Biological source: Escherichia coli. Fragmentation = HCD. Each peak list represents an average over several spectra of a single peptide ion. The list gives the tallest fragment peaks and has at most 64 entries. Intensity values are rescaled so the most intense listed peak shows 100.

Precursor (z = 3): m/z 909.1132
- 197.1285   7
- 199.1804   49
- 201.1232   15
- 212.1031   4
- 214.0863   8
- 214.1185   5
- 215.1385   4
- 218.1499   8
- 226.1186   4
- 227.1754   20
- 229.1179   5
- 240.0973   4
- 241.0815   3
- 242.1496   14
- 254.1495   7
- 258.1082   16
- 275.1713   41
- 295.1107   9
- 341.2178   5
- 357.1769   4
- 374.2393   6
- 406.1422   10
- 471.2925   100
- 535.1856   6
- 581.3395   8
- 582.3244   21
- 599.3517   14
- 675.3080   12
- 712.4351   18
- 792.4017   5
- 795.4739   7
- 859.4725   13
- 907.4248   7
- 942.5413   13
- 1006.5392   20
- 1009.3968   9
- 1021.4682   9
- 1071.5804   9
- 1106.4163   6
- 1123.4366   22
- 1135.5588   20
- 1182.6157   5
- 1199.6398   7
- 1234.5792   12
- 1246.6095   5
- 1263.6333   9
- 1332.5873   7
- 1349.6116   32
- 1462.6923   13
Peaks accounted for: 218.1499 (y(2) +AK); 275.1713 (y(3) +G); 374.2393 (y(4) +V); 471.2925 (y(5) +P); 599.3517 (y(6) +Q); 712.4351 (y(7) +I); 859.4725 (y(8) +M[Oxidation]); 1006.5392 (y(9) +F); 1263.6333 (y(11) +QE); 227.1754 (b(2) +II); 341.2178 (b(3) +N); 792.4017 (b(8)); 907.4248 (b(9) +D); 1021.4682 (b(10) +N); 1234.5792 (b(12) +NV); 1349.6116 (b(13) +D); 675.3080 (b(13)(2+)); 1462.6923 (b(14) +I); 201.1232 (y(2)-NH3); 582.3244 (y(6)-NH3); 795.4739 (y(8)-CH4SO); 942.5413 (y(9)-CH4SO); 1071.5804 (y(10)-CH4SO); 1199.6398 (y(11)-CH4SO); 1246.6095 (y(11)-NH3); 1332.5873 (b(13)-NH3); 199.1804 (a(2)); 197.1285 (internal PV); 214.1185 (internal NV); 226.1186 (internal QP); 229.1179 (internal DI); 240.0973 (internal QE-H2O); 242.1496 (internal IQ); 254.1495 (internal PVG); 258.1082 (internal QE); 295.1107 (internal FM[Oxidation]); 357.1769 (internal DIQ)
Best match: IINGGEHADNNVDIQEFM[Oxidation]IQPVGAK
P(correct): 99%
Species: Escherichia coli
Stretches of unproven order: G4-A8, N11-V12, Q15-E16, A24-K25